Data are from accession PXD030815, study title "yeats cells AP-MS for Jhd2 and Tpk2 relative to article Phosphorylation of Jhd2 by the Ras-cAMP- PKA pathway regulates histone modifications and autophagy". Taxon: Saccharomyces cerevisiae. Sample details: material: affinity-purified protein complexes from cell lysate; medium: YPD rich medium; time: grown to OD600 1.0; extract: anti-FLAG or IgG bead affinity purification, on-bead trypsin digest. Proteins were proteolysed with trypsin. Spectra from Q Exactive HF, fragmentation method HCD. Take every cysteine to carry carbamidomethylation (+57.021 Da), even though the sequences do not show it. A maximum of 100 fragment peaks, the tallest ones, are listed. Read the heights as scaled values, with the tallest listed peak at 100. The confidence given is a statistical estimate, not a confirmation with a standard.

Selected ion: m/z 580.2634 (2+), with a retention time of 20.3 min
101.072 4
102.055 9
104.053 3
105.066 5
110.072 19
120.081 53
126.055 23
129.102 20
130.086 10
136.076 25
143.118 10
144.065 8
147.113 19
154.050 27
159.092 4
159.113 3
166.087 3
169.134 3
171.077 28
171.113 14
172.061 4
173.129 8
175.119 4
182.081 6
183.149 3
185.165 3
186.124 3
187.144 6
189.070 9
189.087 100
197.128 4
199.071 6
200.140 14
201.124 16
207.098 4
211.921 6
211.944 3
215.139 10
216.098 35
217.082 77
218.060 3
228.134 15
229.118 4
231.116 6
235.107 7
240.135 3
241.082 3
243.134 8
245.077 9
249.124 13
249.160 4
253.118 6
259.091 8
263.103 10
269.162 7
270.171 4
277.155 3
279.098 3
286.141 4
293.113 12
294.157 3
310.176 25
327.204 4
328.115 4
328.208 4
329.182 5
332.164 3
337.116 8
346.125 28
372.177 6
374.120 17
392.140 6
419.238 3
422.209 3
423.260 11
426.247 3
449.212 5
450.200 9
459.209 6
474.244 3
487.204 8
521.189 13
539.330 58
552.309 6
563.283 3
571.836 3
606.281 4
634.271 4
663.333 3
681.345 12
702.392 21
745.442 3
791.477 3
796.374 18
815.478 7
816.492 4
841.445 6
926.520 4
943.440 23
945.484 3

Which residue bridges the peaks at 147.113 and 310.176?
A residue mass of 163.063, that of tyrosine (Y), matches the observed gap of 163.063.

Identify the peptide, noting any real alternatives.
{"SEFDEELYK": "99%"}

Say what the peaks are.
147.113,y1 +K
310.176,y2 +Y
423.260,y3 +L
552.309,y4 +E
681.345,y5 +E
796.374,y6 +D
943.440,y7 +F
217.082,b2 +SE
129.102,y1-H2O
130.086,y1-NH3
663.333,y5-H2O
199.071,b2-H2O
189.087,a2
372.177,internal EEL
374.120,internal DEE
487.204,internal DEEL
521.189,internal EFDE
102.055,imm. E
120.081,imm. F
136.076,imm. Y

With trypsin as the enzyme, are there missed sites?
Missed cleavages: none.

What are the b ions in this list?
b2.